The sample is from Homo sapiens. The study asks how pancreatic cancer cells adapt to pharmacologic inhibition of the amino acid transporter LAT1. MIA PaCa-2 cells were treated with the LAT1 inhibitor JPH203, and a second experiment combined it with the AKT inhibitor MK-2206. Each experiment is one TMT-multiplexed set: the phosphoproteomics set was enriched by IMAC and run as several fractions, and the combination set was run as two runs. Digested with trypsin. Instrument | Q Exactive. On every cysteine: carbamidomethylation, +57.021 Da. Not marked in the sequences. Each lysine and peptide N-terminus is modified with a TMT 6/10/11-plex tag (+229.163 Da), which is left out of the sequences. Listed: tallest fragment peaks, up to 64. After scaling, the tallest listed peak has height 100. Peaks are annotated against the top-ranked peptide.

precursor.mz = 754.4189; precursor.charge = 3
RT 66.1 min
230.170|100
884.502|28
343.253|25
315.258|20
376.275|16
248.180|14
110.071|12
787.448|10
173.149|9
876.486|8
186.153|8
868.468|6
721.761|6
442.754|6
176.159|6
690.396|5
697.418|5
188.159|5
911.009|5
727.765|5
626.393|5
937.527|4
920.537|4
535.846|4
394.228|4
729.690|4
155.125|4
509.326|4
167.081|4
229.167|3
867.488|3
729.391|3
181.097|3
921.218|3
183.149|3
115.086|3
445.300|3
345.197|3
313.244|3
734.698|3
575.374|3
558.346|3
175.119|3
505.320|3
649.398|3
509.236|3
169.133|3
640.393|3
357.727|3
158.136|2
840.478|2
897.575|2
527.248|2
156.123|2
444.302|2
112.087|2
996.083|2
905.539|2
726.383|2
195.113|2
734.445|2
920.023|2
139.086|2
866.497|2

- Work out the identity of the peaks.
  y1+ +K at 376.275, y2+ +E at 505.320, y4+ +GQ at 690.396, y5+ +P at 787.448, y5++ at 394.228, y6+ +P at 884.502, y6++ at 442.754, b1+ +L at 343.253, y6-H2O+ at 866.497, y13-H3PO4++ at 911.009, b3-H3PO4+ at 509.326, b8-H3PO4++ at 640.393, b9-NH3++ at 729.391, a1+ at 315.258, parent-H3PO4+++ at 721.761, internal PPGQE at 509.236, whole tag at 230.170

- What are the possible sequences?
  LPS(ph)LGNKEPPGQEK [99%]

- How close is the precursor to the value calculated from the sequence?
  The calculated m/z comes out at 754.4218, for an error of -3.9 ppm.

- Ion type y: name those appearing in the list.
  y1, y2, y4, y5 and y6.